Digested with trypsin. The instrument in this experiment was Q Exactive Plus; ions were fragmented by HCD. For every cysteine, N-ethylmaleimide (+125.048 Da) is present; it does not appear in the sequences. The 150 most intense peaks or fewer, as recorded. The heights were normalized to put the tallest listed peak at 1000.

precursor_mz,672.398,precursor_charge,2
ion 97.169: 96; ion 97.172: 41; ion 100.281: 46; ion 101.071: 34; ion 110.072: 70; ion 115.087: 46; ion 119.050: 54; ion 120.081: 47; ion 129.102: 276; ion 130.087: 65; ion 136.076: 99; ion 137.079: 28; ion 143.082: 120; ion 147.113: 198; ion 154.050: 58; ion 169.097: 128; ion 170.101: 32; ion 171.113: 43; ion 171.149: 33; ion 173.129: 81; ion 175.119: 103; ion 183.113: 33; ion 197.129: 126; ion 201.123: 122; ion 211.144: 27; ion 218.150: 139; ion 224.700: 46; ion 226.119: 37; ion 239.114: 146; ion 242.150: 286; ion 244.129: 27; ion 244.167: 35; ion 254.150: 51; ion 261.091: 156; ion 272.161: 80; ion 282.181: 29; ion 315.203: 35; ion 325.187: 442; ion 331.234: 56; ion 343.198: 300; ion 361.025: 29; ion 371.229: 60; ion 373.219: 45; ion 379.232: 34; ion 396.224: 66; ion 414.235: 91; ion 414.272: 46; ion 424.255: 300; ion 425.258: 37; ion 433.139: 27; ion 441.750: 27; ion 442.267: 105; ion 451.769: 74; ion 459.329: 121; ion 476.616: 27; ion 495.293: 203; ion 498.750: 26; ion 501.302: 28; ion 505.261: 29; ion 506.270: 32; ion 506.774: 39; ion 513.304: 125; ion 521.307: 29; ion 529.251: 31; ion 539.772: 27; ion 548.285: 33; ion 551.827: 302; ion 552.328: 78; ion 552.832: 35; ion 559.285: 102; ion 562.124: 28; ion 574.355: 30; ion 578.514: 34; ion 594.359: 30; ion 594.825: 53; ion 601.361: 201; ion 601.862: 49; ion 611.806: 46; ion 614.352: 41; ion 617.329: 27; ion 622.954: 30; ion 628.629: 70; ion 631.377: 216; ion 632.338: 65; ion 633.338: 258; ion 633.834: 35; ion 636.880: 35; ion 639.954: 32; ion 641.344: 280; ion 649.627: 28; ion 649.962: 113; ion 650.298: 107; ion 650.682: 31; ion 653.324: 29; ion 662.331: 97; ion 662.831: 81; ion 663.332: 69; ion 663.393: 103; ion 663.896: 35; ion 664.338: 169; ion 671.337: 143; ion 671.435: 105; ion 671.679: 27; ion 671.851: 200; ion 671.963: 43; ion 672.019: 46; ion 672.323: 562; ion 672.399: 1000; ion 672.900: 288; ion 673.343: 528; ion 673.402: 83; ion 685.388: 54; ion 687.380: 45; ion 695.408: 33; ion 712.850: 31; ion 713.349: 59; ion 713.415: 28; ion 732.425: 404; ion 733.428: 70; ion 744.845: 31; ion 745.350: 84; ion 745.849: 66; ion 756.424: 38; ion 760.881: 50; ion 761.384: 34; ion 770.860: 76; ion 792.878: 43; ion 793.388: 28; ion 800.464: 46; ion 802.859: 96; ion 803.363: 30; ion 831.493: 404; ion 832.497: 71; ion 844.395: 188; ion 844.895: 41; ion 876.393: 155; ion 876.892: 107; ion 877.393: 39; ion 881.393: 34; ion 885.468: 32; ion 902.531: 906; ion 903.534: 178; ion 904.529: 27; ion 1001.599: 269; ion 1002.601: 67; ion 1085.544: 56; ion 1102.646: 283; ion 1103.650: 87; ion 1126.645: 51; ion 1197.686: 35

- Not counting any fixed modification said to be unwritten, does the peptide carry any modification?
  No, none.

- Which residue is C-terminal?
  K, lysine.

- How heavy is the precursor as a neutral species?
  The neutral mass is 1342.781 Da, from (m/z − 1.00728) × 2.

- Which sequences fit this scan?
  AAVTVAVTGDKIAK
P(correct): 99%

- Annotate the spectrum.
  115.09  a2
129.10  y1-H2O
130.09  y1-NH3
143.08  b2
147.11  y1
171.11  internal-AV
201.12  y2-NH3
218.15  y2
242.15  b3
244.13  internal-DK
254.15  internal-AVT-H2O
272.16  internal-AVT
315.20  a4
325.19  b4-H2O
331.23  y3
343.20  b4
371.23  internal-AVTV
414.24  internal-GDKI
414.27  a5
424.26  b5-H2O
425.26  b5-H2O M+1
442.27  b5
451.77  y9++
459.33  y4
495.29  b6-H2O
501.30  y10++
513.30  b6
551.83  y11++
552.33  y11++ M+1
552.83  y11++ M+2
574.36  y5
594.36  b7-H2O
601.36  y12++
601.86  y12++ M+1
614.35  y6-NH3
631.38  y6
636.88  y13++
663.39  prec-H2O++
663.90  prec-H2O++ M+1
672.40  prec++
672.90  prec++ M+1
673.40  prec++ M+2
695.41  b8-H2O
713.42  b8
732.43  y7
733.43  y7 M+1
831.49  y8
832.50  y8 M+1
885.47  b10
902.53  y9
903.53  y9 M+1
1001.60  y10
1002.60  y10 M+1
1102.65  y11
1103.65  y11 M+1
1126.65  b12
1197.69  b13

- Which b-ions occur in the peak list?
  b2, b3, b4, b5, b6, b8, b10, b12 and b13.

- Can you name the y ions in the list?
  y1, y2, y3, y4, y5, y6, y7, y8, y9, y10, y11, y12 and y13.

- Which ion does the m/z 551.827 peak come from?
  The ion observed at m/z 551.827 is y11++. It represents the last 11 residues (TVAVTGDKIAK), charge 2+.